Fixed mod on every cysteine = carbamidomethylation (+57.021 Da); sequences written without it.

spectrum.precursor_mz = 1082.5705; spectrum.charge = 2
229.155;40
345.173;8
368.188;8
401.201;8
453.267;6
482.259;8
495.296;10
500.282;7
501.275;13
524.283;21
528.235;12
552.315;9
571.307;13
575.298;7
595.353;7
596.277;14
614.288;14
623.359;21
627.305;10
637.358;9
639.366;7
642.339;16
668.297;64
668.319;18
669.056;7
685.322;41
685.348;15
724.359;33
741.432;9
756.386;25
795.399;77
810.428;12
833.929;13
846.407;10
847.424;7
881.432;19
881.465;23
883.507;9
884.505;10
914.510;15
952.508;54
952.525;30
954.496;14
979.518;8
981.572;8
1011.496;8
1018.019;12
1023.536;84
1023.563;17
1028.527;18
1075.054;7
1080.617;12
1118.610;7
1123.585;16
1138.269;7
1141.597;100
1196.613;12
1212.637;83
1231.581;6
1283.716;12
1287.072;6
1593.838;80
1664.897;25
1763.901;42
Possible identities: none found
Precursor neutral mass: 2163.126 Da

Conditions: Species listed for the study: Saccharomyces cerevisiae and Escherichia coli str. K-12 substr. W3110. Recorded for this sample: extract: newly synthesised protein eluate (amino acid-blocked streptavidin beads). Digestion was done with trypsin. Measured on Bruker Daltonics timsTOF series.